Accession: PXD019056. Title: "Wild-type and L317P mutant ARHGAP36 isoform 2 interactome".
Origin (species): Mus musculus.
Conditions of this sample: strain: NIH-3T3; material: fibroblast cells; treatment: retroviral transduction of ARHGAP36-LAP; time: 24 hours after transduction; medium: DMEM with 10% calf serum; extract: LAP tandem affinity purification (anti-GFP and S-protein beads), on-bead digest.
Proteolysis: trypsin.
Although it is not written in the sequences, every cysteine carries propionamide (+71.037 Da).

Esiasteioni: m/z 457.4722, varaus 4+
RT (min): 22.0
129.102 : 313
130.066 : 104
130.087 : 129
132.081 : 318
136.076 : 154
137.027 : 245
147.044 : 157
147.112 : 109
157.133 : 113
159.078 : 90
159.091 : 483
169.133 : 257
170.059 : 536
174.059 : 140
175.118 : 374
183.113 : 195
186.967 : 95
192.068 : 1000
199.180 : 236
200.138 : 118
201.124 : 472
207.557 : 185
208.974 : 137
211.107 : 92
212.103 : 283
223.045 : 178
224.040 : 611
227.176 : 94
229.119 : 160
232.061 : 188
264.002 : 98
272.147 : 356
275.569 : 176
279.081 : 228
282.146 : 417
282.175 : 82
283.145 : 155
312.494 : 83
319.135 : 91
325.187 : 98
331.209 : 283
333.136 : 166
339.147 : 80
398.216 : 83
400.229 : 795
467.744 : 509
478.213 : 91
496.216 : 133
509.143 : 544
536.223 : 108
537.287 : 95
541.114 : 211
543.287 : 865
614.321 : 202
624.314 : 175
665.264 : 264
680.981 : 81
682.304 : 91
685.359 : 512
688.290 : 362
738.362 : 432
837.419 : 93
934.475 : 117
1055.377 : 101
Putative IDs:
1) WATHGEPNPVNSHPQR: 99%
Modifications: none | Elemental formula: C79H115N27O24 | Precursor error: -0.6 ppm | Cleavages seen: 6 of 15 | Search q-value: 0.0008 | From protein: Glutamine--fructose-6-phosphate aminotransferase [isomerizing] 1 (Gfpt1, P47856) | Residues: 96-111 | Organism: Mus musculus | Observed mass: 1825.860 Da | Order not shown by the fragments: W1-N8, P9-V10, P14-Q15
Identified fragments:
159.091  imm(W)
175.118  y(1)
400.229  y(3)
467.744  y(8)^2+
478.213  b(4)-H2O
537.287  y(4)
624.314  y(5)
738.362  y(6)
934.475  y(8)